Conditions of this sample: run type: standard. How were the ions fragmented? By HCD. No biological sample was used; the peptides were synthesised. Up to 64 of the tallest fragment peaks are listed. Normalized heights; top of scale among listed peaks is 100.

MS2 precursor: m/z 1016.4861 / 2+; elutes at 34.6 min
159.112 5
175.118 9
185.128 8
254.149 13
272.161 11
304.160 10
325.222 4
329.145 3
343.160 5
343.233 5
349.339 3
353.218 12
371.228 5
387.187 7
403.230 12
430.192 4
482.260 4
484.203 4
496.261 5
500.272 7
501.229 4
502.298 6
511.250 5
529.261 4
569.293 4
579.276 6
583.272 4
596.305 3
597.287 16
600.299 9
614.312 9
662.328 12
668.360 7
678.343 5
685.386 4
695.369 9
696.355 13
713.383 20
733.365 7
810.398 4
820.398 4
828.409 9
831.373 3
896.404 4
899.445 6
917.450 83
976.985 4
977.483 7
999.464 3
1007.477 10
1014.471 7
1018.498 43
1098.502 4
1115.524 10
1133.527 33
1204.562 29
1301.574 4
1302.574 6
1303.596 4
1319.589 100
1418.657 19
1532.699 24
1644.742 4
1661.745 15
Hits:
* IASVENVDADTPSAC[+57.0215]VVER, probability 99%
Calculated mass: 2030.9579 Da | Precursor error: -0.1 ppm | Matched intensity: 87% | Measured neutral mass: 2030.958 Da | Order taken from the database: I1-A2
Ions assigned: y1 (175.118), b2 (185.128), b3-H2O (254.149), b3 (272.161), y2 (304.160), internal NVD (329.145), internal VEN (343.160), a4 (343.233), b4-H2O (353.218), b4 (371.228), internal ASVE (387.187), y3 (403.230), internal SVEN (430.192), b5-H2O (482.260), b5 (500.272), y4 (502.298), b6-H2O (596.305), b6-NH3 (597.287), b6 (614.312), y5 (662.328), a7 (685.386), b7-H2O (695.369), b7-NH3 (696.355), b7 (713.383), y6 (733.365), b8-H2O (810.398), y7 (820.398), b8 (828.409), y15²⁺ (831.373), b9 (899.445), y8 (917.450), prec-H2O²⁺ (1007.477), b10 (1014.471), y9 (1018.498), b11-NH3 (1098.502), b11 (1115.524), y10 (1133.527), y11 (1204.562), y12-H2O (1301.574), y12-H2O M+1 (1302.574), y12 (1319.589), y13 (1418.657), y14 (1532.699), y15 (1661.745)